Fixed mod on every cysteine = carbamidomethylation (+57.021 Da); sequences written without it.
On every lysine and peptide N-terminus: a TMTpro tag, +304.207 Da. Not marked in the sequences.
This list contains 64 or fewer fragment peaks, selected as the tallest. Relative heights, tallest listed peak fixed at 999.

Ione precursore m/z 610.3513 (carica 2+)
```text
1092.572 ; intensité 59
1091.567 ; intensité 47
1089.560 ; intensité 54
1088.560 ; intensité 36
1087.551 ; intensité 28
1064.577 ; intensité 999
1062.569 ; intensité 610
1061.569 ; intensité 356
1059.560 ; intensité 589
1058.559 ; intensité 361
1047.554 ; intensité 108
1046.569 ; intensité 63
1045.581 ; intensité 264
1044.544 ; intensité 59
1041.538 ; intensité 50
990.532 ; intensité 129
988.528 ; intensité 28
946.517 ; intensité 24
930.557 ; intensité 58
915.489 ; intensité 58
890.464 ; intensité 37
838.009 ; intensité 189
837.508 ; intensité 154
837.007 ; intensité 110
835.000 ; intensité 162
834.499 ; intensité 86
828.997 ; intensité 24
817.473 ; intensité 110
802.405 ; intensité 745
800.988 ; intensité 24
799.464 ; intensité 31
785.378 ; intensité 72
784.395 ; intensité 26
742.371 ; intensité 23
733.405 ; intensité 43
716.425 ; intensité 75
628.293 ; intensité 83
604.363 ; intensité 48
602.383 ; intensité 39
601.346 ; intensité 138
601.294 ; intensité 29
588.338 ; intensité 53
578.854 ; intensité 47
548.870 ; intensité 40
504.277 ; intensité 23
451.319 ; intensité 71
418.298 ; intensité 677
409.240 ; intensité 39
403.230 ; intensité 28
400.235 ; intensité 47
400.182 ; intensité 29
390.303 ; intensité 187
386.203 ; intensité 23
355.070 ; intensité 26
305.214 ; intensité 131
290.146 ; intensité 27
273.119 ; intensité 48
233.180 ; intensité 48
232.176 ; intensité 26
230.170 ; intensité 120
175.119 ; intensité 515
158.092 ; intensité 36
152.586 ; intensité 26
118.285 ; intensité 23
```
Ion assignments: 802.405 -> y7, 418.298 -> b1, 175.119 -> y1, 1045.581 -> b7, 390.303 -> a1, 601.346 -> p-H2O++, 305.214 -> intact tag, 817.473 -> b5, 628.293 -> internal PSNTLD, 716.425 -> b4, 785.378 -> y7-NH3, 930.557 -> b6, 273.119 -> y2-NH3, 602.383 -> b3, 158.092 -> y1-NH3, 799.464 -> b5-H2O, 601.294 -> y5-NH3, 400.182 -> internal PSNT, 403.230 -> y3, 290.146 -> y2, 784.395 -> y7-H2O, 386.203 -> y3-NH3, 504.277 -> y4
Peptide candidates:
1. LPSNTLDR	confident
Formula: C46[13C]7H91N13[15N]2O17; Calculated monoisotopic mass: 1218.6893 Da; Intensity explained: 40%; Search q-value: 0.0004; Species: Homo sapiens; Neutral mass: 1218.688 Da

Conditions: Organism(s): Homo sapiens. The study asks how threonine and the tRNA t6A-modifying enzyme YRDC support elevated translation in glioblastoma stem cells. Proteomes of patient-derived glioblastoma stem cells grown in control or threonine-altered medium were compared using multiplexed TMTpro labelling. Sample details: strain: GSC456; material: glioblastoma stem cells; health: glioblastoma; fraction: 04. Proteins were digested with trypsin. Acquisition details: instrument Orbitrap Fusion Lumos, fragmentation HCD.